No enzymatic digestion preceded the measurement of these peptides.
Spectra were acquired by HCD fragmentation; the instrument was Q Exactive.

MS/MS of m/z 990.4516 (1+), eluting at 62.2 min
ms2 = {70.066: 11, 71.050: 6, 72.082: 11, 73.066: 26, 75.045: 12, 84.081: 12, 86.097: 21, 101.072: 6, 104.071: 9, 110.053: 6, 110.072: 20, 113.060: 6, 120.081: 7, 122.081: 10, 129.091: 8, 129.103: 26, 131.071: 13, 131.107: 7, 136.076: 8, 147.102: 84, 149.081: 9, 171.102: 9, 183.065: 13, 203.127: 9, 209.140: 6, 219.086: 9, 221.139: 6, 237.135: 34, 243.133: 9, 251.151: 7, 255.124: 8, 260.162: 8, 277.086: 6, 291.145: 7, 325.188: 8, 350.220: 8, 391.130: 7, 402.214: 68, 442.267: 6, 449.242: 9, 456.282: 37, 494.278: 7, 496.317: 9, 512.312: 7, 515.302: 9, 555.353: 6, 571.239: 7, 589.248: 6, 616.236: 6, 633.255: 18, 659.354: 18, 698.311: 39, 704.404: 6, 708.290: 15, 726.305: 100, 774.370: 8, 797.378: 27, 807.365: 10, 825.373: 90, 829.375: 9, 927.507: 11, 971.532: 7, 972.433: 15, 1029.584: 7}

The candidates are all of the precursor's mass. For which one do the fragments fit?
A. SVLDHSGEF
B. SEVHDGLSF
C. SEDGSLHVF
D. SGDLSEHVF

C, peptide SEDGSLHVF. Per candidate, the matched b and y ions number 1 for A, 2 for B, 7 for C and 4 for D.

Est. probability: 99%
Fragment annotation: 72.082 imm(V); 86.097 imm(L/I); 110.072 imm(H); 120.081 imm(F); 350.220 int(LHV); 402.214 y3; 515.302 y4; 571.239 b6-H2O; 589.248 b6; 659.354 y6; 698.311 a7; 708.290 b7-H2O; 726.305 b7; 774.370 y7; 797.378 a8; 807.365 b8-H2O; 825.373 b8; 972.433 prec-H2O